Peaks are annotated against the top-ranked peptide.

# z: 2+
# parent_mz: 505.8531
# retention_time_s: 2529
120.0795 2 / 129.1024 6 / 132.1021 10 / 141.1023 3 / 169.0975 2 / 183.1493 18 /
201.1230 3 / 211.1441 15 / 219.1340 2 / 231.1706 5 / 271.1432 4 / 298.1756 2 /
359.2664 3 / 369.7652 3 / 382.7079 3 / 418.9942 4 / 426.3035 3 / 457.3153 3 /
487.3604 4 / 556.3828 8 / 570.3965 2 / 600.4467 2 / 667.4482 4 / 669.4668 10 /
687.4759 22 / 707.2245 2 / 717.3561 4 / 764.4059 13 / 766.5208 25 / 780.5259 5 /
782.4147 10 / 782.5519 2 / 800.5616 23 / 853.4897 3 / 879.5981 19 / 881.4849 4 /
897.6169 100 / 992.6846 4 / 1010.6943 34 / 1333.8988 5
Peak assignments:
mz,ion
132.10,y1 +L
231.17,y2 +V
359.27,y3 +K
487.36,y4 +K
600.45,y5 +L
687.48,y6 +S
800.56,y7 +I
897.62,y8 +P
211.14,b2 +LP
780.53,b7
879.60,b8 +V
669.47,y6-H2O
782.55,y7-H2O
183.15,a2
1010.69,p
201.12,internal-IS
298.18,internal-PIS
457.32,internal-SLKK
667.45,internal-PISLKK
Peptide: LPISLKKVL
P(correct): 0.99
Modifications: none
Molecular formula: C49H91N11O11
Calculated monoisotopic mass: 1009.6900 Da
Error: +1.7 ppm
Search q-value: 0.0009
From protein: Disintegrin and metalloproteinase domain-containing protein 15 (ADAM15, Q13444)
Residues: 53-61
Protein's organism: Homo sapiens
Neutral mass: 1009.692 Da
Order not fixed by the main ion series: none

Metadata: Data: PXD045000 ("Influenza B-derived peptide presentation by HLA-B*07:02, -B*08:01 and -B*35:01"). This sample is of Homo sapiens origin. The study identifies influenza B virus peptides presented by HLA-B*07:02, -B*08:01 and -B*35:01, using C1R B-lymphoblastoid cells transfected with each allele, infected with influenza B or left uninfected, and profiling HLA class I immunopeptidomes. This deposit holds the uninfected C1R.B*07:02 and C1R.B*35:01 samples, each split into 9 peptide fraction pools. Conditions of this sample: strain: C1R.B*07:02; material: B-lymphoblastoid cells; genotype: transfected with HLA-B*07:02; treatment: uninfected; extract: HLA class I peptides immunopurified with W6/32 antibody; fraction: pool 4. There was no protease digestion in this experiment. The instrument in this experiment was Q Exactive.